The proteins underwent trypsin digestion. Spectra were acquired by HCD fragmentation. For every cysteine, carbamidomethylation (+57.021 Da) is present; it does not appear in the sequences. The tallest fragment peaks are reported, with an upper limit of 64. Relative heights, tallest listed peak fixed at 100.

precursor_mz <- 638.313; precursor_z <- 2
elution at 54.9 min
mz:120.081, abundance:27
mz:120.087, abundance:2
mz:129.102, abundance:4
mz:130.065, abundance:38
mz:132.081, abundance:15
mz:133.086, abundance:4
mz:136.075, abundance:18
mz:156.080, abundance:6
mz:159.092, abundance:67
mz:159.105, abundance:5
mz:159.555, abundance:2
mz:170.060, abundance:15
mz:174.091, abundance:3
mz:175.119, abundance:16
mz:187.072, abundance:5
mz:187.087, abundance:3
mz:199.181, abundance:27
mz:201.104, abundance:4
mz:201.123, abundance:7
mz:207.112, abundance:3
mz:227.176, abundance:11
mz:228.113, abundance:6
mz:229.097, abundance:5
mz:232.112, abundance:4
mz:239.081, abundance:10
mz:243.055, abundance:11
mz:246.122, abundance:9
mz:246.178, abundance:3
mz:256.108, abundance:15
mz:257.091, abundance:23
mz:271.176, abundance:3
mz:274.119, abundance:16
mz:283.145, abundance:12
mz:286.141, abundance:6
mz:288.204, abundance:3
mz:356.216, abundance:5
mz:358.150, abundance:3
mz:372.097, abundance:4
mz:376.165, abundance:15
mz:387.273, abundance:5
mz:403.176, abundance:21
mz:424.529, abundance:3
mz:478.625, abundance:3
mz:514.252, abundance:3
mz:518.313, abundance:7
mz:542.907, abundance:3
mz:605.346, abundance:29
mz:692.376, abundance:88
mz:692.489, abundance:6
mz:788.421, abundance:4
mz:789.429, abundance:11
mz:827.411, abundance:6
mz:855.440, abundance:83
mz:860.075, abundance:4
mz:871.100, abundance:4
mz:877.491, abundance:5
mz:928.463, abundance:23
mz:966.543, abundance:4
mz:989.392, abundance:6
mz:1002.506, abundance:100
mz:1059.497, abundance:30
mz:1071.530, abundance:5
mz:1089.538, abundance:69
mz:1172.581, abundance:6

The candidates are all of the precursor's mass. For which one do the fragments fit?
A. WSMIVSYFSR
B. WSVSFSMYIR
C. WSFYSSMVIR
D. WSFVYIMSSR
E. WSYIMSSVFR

Final answer: C, WSFYSSMVIR. Matched fragment ions of the b and y series: 4 for A, 5 for B, 10 for C, 5 for D and 4 for E.

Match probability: 0.99
Peak identities: 175.119: y1, 288.204: y2, 387.273: y3, 518.313: y4, 605.346: y5, 692.376: y6, 855.440: y7, 1002.506: y8, 1089.538: y9, 274.119: b2, 271.176: y2-NH3, 1071.530: y9-H2O, 256.108: b2-H2O, 403.176: b3-H2O, 246.122: a2, 120.081: imm(F), 136.075: imm(Y), 159.092: imm(W)